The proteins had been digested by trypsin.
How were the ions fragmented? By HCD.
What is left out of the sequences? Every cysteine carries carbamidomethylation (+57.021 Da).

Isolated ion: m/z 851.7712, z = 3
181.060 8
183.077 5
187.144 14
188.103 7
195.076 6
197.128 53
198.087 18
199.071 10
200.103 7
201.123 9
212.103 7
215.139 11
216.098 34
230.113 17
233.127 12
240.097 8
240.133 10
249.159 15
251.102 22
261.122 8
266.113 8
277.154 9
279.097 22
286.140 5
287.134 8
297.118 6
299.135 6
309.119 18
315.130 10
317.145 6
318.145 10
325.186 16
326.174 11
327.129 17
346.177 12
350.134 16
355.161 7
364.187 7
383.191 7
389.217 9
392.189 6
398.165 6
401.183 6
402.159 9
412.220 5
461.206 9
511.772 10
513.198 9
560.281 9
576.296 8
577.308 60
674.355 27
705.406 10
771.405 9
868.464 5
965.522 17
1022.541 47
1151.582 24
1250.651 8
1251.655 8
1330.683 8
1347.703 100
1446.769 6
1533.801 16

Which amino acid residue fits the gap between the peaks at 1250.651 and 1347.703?
Taking the difference yields 97.052, in agreement with proline (P), residue mass 97.053.

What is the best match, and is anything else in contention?
1. LTQSQADYISVPVEGPYKPAAYR - 0.99

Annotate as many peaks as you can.
187.144 = a2, 188.103 = internal QS-CO, 197.128 = b2-H2O, 198.087 = internal QS-H2O, 200.103 = internal QA, 201.123 = internal IS, 212.103 = internal TQ-H2O, 215.139 = b2, 216.098 = internal QS, 230.113 = internal TQ, 233.127 = internal PY-CO, 240.133 = internal PAA, 249.159 = internal YI-CO, 251.102 = internal DY-CO, 261.122 = internal PY, 277.154 = internal YI, 279.097 = internal DY, 286.140 = internal VEG, 287.134 = internal SQA, 299.135 = internal TQS-H2O, 315.130 = internal QAD, 317.145 = internal TQS, 318.145 = internal GPY, 325.186 = b3-H2O, 326.174 = b3-NH3, 346.177 = internal YIS-H2O, 350.134 = internal ADY, 364.187 = internal YIS, 383.191 = internal PVEG, 389.217 = internal PYK, 392.189 = y3-NH3, 402.159 = internal SQAD, 412.220 = b4-H2O, 511.772 = y9++, 560.281 = y5-NH3, 576.296 = y10++, 577.308 = y5, 674.355 = y12++, 705.406 = y6, 868.464 = y7, 965.522 = y8, 1022.541 = y9, 1151.582 = y10, 1250.651 = y11, 1251.655 = y11 isotope, 1330.683 = y12-NH3, 1347.703 = y12, 1446.769 = y13, 1533.801 = y14

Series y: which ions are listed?
y5, y6, y7, y8, y9, y10, y11, y12, y13 and y14.

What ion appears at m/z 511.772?
m/z 511.772 represents y9++, namely the last 9 residues (GPYKPAAYR), charge 2+.

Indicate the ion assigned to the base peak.
The signal at m/z 1347.703 corresponds to y12, namely the last 12 residues (PVEGPYKPAAYR), charge 1+.

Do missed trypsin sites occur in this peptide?
Missed cleavages: none.